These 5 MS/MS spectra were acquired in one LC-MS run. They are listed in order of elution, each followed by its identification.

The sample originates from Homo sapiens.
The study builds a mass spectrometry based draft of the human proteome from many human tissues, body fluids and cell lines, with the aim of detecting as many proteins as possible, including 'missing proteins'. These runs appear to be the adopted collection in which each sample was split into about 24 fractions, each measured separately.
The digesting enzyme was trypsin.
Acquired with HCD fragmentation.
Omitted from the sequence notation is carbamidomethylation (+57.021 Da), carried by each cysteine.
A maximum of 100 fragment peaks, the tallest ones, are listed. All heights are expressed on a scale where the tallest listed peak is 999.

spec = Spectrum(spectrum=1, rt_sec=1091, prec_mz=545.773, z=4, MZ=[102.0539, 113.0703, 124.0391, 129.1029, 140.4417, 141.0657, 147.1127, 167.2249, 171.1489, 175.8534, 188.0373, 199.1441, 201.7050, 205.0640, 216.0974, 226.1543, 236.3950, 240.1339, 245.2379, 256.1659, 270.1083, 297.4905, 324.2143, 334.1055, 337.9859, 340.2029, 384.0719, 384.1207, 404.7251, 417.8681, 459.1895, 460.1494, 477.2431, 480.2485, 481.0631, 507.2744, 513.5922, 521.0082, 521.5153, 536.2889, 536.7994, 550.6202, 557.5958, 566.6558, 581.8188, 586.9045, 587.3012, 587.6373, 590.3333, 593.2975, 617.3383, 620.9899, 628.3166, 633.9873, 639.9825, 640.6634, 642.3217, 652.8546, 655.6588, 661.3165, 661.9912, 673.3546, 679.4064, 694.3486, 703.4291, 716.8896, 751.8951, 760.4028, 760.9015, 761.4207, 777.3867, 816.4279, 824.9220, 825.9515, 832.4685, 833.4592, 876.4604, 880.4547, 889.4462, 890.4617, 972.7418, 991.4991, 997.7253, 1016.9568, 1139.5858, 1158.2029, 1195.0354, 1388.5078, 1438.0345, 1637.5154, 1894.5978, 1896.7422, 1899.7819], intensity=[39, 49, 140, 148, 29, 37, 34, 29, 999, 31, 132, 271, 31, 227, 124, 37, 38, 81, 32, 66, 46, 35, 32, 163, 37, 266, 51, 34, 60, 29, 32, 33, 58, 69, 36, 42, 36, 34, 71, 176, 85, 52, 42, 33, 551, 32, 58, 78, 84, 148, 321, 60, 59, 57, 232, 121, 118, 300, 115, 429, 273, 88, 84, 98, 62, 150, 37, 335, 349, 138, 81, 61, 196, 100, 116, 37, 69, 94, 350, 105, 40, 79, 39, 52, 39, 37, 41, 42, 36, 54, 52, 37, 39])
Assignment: VVGM(ox)EESQAAPKEEPGPRPR, probability 99%
Calculated mass: 2179.0692 Da
Bond coverage: 12 of 19
Neutral mass: 2179.063 Da
Residues whose order the peaks leave open: P11-E13, P15-R20
Peak identities:
imm E 102.0539
a2 171.1489
b2 199.1441
internal GM(ox) 205.0640
internal SQ 216.0974
internal PK 226.1543
internal AAP 240.1339
b3 256.1659
internal GM(ox)E 334.1055
y6++ 340.2029
y7++ 404.7251
y14+++ 507.2744
y19++++ 521.0082
y10++ 581.8188
y16+++ 593.2975
y11++ 617.3383
y17+++ 642.3217
y12++ 652.8546
y18+++ 661.3165
y6 679.4064
y19+++ 694.3486
y13++ 716.8896
y14-NH3++ 751.8951
y14++ 760.4028
y14++ isotope 760.9015
y15++ 824.9220
y16-H2O++ 880.4547
y16++ 889.4462

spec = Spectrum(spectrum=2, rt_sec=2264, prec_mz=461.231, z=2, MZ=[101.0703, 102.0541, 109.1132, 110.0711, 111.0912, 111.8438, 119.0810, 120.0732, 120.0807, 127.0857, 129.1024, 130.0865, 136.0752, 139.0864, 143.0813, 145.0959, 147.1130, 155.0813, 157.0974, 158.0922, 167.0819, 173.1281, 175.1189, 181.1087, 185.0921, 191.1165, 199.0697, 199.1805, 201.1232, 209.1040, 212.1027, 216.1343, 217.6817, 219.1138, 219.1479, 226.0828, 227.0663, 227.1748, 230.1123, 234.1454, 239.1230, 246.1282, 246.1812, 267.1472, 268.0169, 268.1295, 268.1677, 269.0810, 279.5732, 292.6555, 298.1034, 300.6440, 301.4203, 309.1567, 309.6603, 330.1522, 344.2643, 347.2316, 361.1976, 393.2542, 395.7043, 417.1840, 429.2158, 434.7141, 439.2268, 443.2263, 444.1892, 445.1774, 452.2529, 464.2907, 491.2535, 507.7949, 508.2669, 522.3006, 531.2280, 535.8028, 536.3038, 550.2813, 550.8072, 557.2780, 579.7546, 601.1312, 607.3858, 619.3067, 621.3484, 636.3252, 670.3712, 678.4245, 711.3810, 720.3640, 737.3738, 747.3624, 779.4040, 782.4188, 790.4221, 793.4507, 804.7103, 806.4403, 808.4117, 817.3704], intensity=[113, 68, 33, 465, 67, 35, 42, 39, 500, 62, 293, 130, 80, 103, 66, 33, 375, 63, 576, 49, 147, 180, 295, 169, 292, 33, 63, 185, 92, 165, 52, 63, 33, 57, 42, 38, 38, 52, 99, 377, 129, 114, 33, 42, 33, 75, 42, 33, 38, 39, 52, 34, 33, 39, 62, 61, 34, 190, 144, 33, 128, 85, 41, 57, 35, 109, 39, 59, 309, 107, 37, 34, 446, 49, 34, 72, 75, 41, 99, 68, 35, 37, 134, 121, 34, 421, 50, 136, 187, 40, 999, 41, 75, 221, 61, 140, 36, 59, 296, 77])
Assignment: (ac)-AATQFWR, probability 99%
Calculated mass: 920.4505 Da
Bond coverage: 6 of 6
Neutral mass: 920.447 Da
Residues whose order the peaks leave open: none
Peak identities:
imm Q 101.0703
imm F 120.0807
a2 157.0974
y1-NH3 158.0922
b2-H2O 167.0819
y1 175.1189
b2 185.0921
b3-H2O 268.1295
y2 361.1976
y6-H2O++ 395.7043
y3 508.2669
y4 636.3252
y5 737.3738
y6 808.4117

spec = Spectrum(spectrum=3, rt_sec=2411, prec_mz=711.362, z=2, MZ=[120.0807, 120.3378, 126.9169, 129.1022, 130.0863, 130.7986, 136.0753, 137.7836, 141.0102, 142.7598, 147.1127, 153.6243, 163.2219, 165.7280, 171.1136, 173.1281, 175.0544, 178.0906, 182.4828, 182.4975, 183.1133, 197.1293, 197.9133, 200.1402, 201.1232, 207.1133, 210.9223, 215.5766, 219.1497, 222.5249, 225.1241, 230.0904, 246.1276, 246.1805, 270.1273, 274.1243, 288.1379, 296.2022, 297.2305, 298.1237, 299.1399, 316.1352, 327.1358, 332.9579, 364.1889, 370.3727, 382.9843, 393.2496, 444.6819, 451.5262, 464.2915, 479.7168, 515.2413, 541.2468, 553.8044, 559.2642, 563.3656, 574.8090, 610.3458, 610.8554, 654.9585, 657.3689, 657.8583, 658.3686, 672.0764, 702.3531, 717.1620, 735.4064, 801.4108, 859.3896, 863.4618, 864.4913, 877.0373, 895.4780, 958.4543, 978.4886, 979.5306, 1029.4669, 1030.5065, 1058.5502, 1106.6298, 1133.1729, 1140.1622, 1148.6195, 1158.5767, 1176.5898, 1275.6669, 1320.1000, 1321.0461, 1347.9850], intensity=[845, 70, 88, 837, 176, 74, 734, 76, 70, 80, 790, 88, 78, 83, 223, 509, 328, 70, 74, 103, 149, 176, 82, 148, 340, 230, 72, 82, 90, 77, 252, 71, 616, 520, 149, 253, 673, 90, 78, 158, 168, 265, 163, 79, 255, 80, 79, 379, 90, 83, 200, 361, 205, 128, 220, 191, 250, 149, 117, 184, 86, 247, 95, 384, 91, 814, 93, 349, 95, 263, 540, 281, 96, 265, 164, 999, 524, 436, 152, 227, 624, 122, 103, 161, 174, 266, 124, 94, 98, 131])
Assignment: (ac)-CLKDGAGDVAFVK, probability 99%
Calculated mass: 1420.7021 Da
Bond coverage: 10 of 12
Neutral mass: 1420.709 Da
Residues whose order the peaks leave open: G5-A6, G7-D8
Peak identities:
imm F 120.0807
y1-H2O 129.1022
y1-NH3 130.0863
y1 147.1127
internal VA 171.1136
a1 175.0544
y2 246.1805
a2 288.1379
b2-H2O 298.1237
b2 316.1352
y3 393.2496
y4 464.2915
b9++ 479.7168
b10++ 515.2413
b4-H2O 541.2468
y11++ 553.8044
b4 559.2642
y5 563.3656
y12++ 610.3458
precursor-H2O++ 702.3531
y7 735.4064
y9 863.4618
y10 978.4886
b10 1029.4669

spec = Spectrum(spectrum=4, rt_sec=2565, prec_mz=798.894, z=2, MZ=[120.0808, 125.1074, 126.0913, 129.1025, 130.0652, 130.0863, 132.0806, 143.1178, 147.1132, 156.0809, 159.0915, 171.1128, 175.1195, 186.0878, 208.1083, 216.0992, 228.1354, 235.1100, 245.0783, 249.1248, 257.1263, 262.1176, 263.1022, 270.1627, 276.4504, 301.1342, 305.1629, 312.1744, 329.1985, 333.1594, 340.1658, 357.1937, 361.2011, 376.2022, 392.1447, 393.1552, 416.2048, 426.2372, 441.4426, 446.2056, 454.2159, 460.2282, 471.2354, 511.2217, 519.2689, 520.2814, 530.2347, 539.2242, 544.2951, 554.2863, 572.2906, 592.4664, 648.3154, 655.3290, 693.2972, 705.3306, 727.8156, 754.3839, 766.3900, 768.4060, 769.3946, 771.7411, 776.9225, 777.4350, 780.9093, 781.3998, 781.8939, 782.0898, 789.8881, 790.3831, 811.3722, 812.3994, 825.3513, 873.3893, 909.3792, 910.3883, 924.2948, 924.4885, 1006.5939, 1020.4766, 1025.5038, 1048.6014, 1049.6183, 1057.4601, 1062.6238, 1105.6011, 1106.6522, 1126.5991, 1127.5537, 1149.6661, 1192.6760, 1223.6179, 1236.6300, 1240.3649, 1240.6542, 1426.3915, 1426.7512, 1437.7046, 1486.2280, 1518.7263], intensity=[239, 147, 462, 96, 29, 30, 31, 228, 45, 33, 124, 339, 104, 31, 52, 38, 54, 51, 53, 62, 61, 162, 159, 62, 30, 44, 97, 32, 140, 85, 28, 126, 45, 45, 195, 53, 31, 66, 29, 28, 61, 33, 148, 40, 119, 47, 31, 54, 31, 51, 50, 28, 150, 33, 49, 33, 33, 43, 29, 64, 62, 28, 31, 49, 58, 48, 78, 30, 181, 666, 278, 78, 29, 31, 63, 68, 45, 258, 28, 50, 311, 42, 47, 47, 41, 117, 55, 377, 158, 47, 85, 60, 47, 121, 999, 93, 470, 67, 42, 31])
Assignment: (ac)-KWNTTLYEGTWR, probability 99%
Calculated mass: 1595.7732 Da
Bond coverage: 9 of 11
Neutral mass: 1595.773 Da
Residues whose order the peaks leave open: T5-L6, G9-T10
Peak identities:
a1 143.1178
imm W 159.0915
b1 171.1128
y1 175.1195
a2 329.1985
b2-NH3 340.1658
b2 357.1937
y2 361.2011
b3-NH3 454.2159
b3 471.2354
y4 519.2689
b4 572.2906
y5 648.3154
b5-H2O 655.3290
y11-NH3++ 705.3306
b6-H2O 768.4060
b6-NH3 769.3946
precursor-H2O++ 789.8881
precursor-NH3++ 790.3831
y6 811.3722
y8 1025.5038

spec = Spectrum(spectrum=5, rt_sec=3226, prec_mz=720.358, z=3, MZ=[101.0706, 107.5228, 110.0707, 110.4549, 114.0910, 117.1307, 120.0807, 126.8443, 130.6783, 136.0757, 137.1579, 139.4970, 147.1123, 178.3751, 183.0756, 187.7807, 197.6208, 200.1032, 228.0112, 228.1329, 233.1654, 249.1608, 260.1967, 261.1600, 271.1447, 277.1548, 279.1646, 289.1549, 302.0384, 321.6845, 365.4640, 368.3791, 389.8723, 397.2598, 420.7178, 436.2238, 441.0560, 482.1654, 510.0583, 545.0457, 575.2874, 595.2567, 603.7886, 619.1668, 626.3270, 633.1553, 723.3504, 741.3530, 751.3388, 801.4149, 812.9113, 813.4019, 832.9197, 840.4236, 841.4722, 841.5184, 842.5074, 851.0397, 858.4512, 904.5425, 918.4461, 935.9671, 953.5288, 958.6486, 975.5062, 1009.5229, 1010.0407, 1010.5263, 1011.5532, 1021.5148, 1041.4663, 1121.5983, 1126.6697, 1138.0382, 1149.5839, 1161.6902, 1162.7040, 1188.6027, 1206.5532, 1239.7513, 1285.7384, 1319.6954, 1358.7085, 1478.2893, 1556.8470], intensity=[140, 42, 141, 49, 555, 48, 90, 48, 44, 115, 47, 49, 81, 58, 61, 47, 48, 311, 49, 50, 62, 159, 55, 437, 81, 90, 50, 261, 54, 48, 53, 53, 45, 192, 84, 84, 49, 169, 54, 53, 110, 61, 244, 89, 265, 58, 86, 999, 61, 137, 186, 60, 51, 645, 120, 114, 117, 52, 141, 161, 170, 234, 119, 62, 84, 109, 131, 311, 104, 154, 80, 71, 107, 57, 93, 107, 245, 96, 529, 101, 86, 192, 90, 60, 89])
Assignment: (ac)-VFFVHEGYQGLVDGGDHIK, probability 99%
Calculated mass: 2158.0484 Da
Bond coverage: 10 of 18
Neutral mass: 2158.052 Da
Residues whose order the peaks leave open: V1-F2, V4-Q9, G14-D16
Peak identities:
imm Q 101.0706
imm H 110.0707
a1 114.0910
imm F 120.0807
imm Y 136.0757
y1 147.1123
y2 260.1967
a2 261.1600
b2-H2O 271.1447
b2 289.1549
y3 397.2598
y8++ 420.7178
b3 436.2238
y16+++ 575.2874
b10++ 603.7886
y6 626.3270
y7-H2O 723.3504
y7 741.3530
y8 840.4236
y17++ 935.9671
y10 1010.5263
b10 1206.5532